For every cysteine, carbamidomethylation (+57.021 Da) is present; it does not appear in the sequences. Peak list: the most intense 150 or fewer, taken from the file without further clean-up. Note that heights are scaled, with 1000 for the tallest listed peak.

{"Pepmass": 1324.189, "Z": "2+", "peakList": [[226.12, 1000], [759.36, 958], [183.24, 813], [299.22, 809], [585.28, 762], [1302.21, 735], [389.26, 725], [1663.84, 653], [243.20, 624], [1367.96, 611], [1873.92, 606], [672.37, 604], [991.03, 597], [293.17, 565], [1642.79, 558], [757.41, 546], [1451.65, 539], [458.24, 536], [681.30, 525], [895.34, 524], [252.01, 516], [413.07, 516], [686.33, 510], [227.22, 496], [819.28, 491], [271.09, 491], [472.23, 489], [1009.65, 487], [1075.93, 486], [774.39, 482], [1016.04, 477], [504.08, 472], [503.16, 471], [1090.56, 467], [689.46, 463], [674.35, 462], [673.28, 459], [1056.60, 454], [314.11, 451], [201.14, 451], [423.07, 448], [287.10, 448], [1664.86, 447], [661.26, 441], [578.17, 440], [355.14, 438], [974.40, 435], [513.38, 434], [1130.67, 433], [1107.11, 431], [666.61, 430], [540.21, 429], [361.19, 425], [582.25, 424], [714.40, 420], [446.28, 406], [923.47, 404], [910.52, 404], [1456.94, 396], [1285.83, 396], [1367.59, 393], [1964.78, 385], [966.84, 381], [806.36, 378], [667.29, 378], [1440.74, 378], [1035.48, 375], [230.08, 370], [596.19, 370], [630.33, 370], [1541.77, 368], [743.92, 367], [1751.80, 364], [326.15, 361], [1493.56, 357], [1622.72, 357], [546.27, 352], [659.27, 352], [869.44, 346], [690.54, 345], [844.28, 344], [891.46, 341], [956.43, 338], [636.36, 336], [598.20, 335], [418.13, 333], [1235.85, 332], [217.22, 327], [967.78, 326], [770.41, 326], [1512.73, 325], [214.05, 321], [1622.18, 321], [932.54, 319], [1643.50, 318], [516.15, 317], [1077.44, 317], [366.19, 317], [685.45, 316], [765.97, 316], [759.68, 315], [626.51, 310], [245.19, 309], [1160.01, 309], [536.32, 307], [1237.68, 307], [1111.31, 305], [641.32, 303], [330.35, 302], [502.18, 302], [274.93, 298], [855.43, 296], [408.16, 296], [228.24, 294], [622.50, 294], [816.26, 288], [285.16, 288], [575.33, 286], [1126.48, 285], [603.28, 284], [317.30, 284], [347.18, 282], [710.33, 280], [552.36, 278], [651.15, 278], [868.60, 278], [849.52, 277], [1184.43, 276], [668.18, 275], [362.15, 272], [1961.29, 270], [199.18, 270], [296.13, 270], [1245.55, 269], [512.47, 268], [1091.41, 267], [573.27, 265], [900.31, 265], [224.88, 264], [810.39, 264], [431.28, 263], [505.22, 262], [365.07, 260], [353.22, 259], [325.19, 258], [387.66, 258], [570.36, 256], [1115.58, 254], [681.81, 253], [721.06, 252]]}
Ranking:
1. GLGAPQYSPIPVTSPFYLSPEEGLK, probable, 90%
PTMs: none | Monoisotopic mass: 2646.3581 Da | Share of listed intensity explained: 11% | Bond coverage: 9 of 24 | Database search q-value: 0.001 | Taxon: Trichodesmium erythraeum | Precursor neutral mass: 2646.363 Da | Residues the ladder does not order: G1-P5, Q6-S8, P9-I10, P11-F16, Y17-L18, G23-K25
Fragment matches: 317.30 -> y3 +GLK, 446.28 -> y4 +E, 575.33 -> y5 +E, 672.37 -> y6 +P, 759.36 -> y7 +S, 1035.48 -> y9 +YL, 1663.84 -> y15, 1873.92 -> y17 +PI, 1126.48 -> y20++ +QYS, 774.39 -> b8, 855.43 -> y8-NH3, 299.22 -> b4 or y3-H2O, 1664.86 -> y15 isotope

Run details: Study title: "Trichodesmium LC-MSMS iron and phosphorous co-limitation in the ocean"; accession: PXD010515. The sample was taken from Trichodesmium erythraeum IMS101. Experimental condition: strain: IMS101. Enzyme used for proteolysis: trypsin. MS used: Orbitrap Fusion. Expect fragment mass errors of up to 0.5 m/z.